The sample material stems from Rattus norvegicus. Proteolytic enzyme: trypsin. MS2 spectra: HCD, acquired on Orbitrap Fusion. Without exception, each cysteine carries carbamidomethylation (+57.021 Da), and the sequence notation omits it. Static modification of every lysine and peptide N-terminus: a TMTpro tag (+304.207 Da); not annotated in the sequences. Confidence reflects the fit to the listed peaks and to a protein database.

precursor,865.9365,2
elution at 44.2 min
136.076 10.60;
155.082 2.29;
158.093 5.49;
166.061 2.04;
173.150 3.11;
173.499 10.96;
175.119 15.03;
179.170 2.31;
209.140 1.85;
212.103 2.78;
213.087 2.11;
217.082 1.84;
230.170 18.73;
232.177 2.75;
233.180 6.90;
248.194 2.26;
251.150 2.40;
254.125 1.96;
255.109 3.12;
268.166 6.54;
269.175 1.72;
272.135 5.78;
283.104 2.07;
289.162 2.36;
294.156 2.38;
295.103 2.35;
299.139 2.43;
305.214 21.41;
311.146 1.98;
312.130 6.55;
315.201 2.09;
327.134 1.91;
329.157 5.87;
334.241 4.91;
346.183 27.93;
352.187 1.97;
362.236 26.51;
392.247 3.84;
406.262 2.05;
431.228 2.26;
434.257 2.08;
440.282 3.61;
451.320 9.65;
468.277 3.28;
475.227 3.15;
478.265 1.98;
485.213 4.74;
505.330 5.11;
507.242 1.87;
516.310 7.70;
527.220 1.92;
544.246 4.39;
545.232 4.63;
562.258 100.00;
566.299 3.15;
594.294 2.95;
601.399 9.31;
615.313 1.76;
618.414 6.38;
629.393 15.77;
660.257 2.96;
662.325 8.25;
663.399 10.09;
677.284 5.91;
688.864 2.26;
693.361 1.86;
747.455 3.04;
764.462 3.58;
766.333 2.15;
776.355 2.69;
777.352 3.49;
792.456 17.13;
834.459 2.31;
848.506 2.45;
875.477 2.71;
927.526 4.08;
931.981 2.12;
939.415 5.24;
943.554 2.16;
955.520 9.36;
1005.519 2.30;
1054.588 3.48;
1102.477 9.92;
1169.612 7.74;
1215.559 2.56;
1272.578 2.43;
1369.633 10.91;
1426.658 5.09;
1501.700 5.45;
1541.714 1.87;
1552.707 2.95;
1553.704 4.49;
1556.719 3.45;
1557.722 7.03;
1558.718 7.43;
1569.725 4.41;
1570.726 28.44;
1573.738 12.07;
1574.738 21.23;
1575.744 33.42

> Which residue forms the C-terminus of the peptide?
R = arginine.

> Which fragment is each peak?
175.12 is y1 +R | 289.16 is y2 +N | 346.18 is y3 +G | 475.23 is y4 +E | 562.26 is y5 +S | 677.28 is y6 +D | 776.36 is y7 +V | 939.42 is y8 +Y | 1102.48 is y9 +Y | 1215.56 is y10 +L | 1272.58 is y11 +G | 1369.63 is y12 +P | 362.24 is b1 +G | 516.31 is b3 +PG | 629.39 is b4 +L | 792.46 is b5 +Y | 955.52 is b6 +Y | 1054.59 is b7 +V | 1169.61 is b8 +D | 158.09 is y1-NH3 | 272.14 is y2-NH3 | 329.16 is y3-NH3 | 544.25 is y5-H2O | 545.23 is y5-NH3 | 660.26 is y6-NH3 | 334.24 is a1 | 601.40 is a4 | 764.46 is a5 | 927.53 is a6 | 155.08 is internal-PG | 217.08 is internal-SE | 268.17 is internal-PGL | 299.14 is internal-YY-CO | 327.13 is internal-YY | 431.23 is internal-PGLY | 594.29 is internal-PGLYY | 693.36 is internal-PGLYYV | 136.08 is Y immonium | 305.21 is intact tag

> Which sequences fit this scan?
GPGLYYVDSEGNR
Match probability: 0.99

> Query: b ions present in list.
b1, b3, b4, b5, b6, b7 and b8.